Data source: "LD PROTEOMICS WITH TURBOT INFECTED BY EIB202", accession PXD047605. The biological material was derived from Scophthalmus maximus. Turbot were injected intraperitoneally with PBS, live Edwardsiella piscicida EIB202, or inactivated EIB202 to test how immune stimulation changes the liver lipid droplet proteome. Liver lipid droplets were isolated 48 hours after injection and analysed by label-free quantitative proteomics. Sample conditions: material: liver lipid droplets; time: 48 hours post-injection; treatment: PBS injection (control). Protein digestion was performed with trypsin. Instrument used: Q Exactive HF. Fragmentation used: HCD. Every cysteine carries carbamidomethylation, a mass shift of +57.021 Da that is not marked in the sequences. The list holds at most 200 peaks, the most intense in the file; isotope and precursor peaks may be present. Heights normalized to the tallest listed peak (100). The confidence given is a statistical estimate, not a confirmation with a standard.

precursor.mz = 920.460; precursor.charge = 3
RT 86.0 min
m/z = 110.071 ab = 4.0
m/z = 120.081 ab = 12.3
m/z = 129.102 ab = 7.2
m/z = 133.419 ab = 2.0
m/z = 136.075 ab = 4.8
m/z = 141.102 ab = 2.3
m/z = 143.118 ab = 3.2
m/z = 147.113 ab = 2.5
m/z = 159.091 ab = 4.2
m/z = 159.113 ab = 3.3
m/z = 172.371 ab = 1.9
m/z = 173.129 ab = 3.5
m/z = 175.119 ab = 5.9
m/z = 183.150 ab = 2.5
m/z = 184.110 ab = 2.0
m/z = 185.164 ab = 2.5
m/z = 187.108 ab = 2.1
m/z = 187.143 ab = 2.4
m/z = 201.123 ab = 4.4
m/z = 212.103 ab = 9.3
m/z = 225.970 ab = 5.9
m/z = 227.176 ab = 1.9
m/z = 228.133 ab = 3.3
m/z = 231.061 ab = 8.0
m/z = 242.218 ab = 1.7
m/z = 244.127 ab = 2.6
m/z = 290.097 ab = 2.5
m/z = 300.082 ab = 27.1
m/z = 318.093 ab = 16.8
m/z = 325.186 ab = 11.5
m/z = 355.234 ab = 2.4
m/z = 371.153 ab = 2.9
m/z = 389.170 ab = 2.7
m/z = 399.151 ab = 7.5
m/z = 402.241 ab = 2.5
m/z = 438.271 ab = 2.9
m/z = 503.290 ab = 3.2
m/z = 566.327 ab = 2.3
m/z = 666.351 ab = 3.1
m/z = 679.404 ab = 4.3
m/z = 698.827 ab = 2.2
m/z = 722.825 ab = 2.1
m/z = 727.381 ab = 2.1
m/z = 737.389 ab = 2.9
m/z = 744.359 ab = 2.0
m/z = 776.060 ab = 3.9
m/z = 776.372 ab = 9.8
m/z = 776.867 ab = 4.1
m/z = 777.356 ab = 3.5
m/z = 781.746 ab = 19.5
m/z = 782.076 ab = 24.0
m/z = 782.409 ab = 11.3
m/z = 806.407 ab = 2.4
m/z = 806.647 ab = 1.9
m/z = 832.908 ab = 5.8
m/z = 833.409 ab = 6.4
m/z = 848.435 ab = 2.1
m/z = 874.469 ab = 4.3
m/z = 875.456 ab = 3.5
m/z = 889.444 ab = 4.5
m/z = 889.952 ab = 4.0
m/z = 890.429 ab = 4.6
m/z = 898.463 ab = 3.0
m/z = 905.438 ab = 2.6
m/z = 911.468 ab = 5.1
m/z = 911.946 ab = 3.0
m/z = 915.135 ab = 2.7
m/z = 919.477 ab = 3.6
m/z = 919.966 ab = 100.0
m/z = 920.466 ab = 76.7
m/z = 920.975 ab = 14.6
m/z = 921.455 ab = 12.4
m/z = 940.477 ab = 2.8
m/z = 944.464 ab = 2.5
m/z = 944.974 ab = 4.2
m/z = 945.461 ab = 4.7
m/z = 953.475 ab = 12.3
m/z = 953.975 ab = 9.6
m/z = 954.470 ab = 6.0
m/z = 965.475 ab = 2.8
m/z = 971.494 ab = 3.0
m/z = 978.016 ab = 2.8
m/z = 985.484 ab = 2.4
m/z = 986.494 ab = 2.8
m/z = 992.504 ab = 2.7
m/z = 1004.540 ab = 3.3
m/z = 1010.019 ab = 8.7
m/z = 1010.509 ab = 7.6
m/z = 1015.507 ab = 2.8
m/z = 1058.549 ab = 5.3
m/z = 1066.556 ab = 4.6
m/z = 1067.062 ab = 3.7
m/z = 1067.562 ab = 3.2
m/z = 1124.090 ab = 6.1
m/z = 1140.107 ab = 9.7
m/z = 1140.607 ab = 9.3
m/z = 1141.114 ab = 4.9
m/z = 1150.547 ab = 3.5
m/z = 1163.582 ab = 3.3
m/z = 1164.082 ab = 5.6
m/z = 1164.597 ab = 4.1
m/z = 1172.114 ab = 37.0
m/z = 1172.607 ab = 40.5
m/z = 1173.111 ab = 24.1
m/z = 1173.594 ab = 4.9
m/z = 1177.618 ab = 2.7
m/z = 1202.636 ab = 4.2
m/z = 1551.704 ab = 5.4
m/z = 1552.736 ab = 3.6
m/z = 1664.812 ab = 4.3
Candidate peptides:
- DDSVPNLIQLITNSVEM[Oxidation]HAYTVQR	99%
Modified residues: oxidation on M17; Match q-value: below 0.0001; Stretches of unproven order: P5-N6, T12-V15, E16-M17, V22-Q23
Annotated peaks:
  1172.61 y20²⁺ 13C
  1172.11 y20²⁺
  300.08 b3-H2O
  1173.11 y20²⁺ 13C2
  318.09 b3
  953.48 y16²⁺
  325.19 internal PNL
  776.37 y13²⁺
  1140.11 y20-CH4SO²⁺
  953.98 y16²⁺ 13C
  1140.61 y20-CH4SO²⁺ 13C
  212.10 internal PN
  1010.02 y17²⁺
  231.06 b2
  399.15 b4-H2O
  833.41 y14²⁺ 13C
  954.47 y16²⁺ 13C2
  175.12 y1
  832.91 y14²⁺
  1164.08 y20-NH3²⁺ 13C
  1551.70 y13
  1141.11 y20-CH4SO²⁺ 13C2
  136.08 immonium Y
  1066.56 y18²⁺
  889.44 y15²⁺
  201.12 internal TV
  874.47 y7
  1664.81 y14
  944.97 y16-NH3²⁺
  776.87 y13²⁺ 13C
  889.95 y15²⁺ 13C
  110.07 immonium H
  1067.06 y18²⁺ 13C
  1150.55 y9
  173.13 internal TV-CO
  159.11 internal SV-CO
  228.13 internal NL
  1163.58 y20-NH3²⁺
  503.29 y4
  1067.56 y18²⁺ 13C2
  666.35 y5
  737.39 y6
  438.27 internal PNLI
  965.48 b9-NH3
  978.02 y17-CH4SO²⁺
  290.10 a3
  402.24 y3
  944.46 y16-H2O²⁺
  355.23 internal LIQ
  566.33 internal PNLIQ
  187.11 internal SV
  744.36 y13-CH4SO²⁺
  184.11 internal PN-CO
  227.18 internal LI